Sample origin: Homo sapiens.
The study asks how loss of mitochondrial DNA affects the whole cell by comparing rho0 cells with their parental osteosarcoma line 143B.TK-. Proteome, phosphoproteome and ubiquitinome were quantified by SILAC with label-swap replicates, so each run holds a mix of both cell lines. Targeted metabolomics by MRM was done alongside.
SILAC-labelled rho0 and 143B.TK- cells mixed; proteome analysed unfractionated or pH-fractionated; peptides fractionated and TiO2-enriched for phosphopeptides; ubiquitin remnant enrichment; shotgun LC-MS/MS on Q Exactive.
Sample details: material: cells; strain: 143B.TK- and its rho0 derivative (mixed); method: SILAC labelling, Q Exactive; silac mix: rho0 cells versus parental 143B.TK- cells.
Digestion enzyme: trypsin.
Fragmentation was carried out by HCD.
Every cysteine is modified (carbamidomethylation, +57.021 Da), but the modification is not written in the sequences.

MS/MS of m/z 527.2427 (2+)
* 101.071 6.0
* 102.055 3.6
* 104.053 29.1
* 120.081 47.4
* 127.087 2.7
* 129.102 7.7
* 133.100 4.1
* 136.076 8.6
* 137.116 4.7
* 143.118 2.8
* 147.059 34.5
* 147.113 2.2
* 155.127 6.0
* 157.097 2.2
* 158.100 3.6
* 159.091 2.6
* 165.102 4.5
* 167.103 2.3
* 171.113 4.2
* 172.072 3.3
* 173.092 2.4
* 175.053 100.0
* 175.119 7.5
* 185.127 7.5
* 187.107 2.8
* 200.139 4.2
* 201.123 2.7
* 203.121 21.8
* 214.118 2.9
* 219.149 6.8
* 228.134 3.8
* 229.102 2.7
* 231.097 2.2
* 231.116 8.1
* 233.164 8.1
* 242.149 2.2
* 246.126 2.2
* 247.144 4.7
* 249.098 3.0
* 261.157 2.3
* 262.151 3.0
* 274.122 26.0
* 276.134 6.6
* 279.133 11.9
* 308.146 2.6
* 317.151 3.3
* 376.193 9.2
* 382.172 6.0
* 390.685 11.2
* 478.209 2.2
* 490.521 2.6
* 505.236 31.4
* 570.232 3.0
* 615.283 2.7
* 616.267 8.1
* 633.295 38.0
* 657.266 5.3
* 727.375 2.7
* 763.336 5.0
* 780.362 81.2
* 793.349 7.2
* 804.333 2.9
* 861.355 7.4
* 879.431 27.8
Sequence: [+43.0058]-MVFQENSR
Posterior probability: 99%
Lower-ranked matches: none in contention
Modifications: carbamylation on the N-terminus
Monoisotopic mass: 1052.4709 Da
Precursor mass error: -0.1 ppm
Explained intensity: 74%
Bonds covered: 7 of 7
Protein match: Tyrosine-protein phosphatase non-receptor type 11 (PTPN11, Q06124)
Location: 344-351
Stretches of unproven order: none
Identified fragments: 175.119 = y(1)+ | 262.151 = y(2)+ | 376.193 = y(3)+ | 505.236 = y(4)+ | 633.295 = y(5)+ | 317.151 = y(5)++ | 780.362 = y(6)+ | 390.685 = y(6)++ | 879.431 = y(7)+ | 175.053 = b(1)+ | 274.122 = b(2)+ | 615.283 = y(5)-H2O+ | 616.267 = y(5)-NH3+ | 308.146 = y(5)-H2O++ | 763.336 = y(6)-NH3+ | 382.172 = y(6)-NH3++ | 861.355 = b(7)-H2O+ | 147.059 = a(1)+ | 246.126 = a(2)+ | 219.149 = VF-CO internal | 247.144 = VF internal | 276.134 = FQ internal | 101.071 = immonium Q | 102.055 = immonium E | 104.053 = immonium M | 120.081 = immonium F